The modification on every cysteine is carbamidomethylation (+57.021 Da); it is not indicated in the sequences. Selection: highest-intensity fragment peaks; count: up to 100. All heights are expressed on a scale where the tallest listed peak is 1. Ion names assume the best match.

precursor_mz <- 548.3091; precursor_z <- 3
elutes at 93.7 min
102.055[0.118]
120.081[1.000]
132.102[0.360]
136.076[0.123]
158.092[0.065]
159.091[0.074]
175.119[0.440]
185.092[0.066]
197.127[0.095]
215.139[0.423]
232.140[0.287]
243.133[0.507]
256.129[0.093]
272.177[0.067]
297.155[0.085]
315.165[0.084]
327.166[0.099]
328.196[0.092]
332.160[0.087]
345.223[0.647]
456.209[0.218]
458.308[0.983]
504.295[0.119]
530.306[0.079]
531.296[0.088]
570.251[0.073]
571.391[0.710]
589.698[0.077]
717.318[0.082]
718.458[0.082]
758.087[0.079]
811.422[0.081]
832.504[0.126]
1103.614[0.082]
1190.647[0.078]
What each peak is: 175.119 [y1], 232.140 [y2], 345.223 [y3], 458.308 [y4], 571.391 [y5], 718.458 [y6], 832.504 [y7], 1103.614 [y10], 1190.647 [y11], 243.133 [b2], 811.422 [b8], 158.092 [y1-NH3], 328.196 [y3-NH3], 102.055 [a1], 215.139 [a2], 185.092 [int(PS)], 256.129 [int(PSA)], 327.166 [int(PSAA)], 456.209 [int(PSAAE)], 570.251 [int(PSAAEN)], 120.081 [imm F]
Peptide candidates:
  ELLPSAAENFLILGR (prob. 0.99)
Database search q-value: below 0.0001
Source protein: IQ calmodulin-binding motif-containing protein 1 (Iqcb1, Q8BP00)
Protein positions: 106-120
Species: Mus musculus
Order not shown by the fragments: E1-L2, L3-P4, A6-E8

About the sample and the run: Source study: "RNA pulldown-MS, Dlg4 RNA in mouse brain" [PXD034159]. The sample was obtained from Mus musculus. Recorded for this sample: material: brain lysate; extract: RNA pulldown eluate (biotin elution). Enzyme: trypsin. What were the spectra measured on? Q Exactive HF.